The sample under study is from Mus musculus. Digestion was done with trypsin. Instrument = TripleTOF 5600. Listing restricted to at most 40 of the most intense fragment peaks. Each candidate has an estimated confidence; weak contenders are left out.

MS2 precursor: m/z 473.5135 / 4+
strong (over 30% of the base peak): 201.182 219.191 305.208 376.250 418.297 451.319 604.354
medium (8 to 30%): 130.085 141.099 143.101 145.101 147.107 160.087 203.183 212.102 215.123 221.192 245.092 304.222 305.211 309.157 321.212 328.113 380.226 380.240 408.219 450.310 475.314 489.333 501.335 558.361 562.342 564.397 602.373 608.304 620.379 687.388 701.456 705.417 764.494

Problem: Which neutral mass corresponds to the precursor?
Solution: The neutral mass is 1890.025 Da, from (m/z − 1.00728) × 4.

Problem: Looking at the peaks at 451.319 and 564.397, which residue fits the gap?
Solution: Observed difference: 113.078. Matching residue: leucine or isoleucine (L/I). Residue mass: 113.084.

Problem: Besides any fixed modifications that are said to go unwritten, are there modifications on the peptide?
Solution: Yes, record an iTRAQ 8-plex tag on the N-terminus, oxidation on M5 and an iTRAQ 8-plex tag on K11.

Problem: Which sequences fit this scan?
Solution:
- [+304.2054]-ALDTM[+15.9949]NFDVIK[+304.2054] - firm

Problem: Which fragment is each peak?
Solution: intact tag (305.211), b1 (376.250), y1 (451.319), b2 (489.333), y2 (564.397), b3 (604.354), b4-H2O (687.388), b4 (705.417)

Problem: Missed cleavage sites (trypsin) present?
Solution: None.

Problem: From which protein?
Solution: Polyadenylate-binding protein 1 (Pabpc1, P29341), residues 68 to 78; number of other genes with the same peptide: 3.

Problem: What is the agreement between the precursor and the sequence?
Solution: Theory gives m/z 473.5168; the error is then -7.0 ppm.

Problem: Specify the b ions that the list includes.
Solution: b1, b2, b3 and b4.